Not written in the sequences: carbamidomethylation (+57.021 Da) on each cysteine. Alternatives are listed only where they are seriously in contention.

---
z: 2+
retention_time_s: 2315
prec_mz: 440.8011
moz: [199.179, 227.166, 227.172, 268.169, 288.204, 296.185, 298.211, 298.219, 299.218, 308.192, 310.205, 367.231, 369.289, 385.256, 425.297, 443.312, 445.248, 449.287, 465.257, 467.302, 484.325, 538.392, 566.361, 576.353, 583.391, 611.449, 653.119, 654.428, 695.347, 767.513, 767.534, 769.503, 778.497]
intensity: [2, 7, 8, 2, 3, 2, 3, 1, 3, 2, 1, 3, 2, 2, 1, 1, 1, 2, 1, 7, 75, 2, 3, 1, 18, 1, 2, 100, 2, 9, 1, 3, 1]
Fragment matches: 288.204: y2 +LR | 484.325: y4 +PV | 583.391: y5 +V | 654.428: y6 +A | 767.513: y7 +I | 227.172: b2 +LI | 298.211: b3 +A | 467.302: y4-NH3 | 566.361: y5-NH3 | 199.179: a2 | 367.231: internal-AVPV
Leading candidate: LIAVPVLR
Certainty: almost certain
Also possible: none
Modifications: none
Monoisotopic mass: 879.5906 Da
Precursor mass error: -3.3 ppm
Protein match: histidine kinase (chvG, A0A0H3C4S8)
Position in protein: 244-251
Protein's organism: Caulobacter vibrioides

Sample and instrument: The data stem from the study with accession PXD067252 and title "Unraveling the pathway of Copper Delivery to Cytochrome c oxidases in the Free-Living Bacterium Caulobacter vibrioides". Sampled organism(s): Caulobacter vibrioides NA1000. The proteins underwent trypsin digestion. Instrument for these spectra: timsTOF Pro.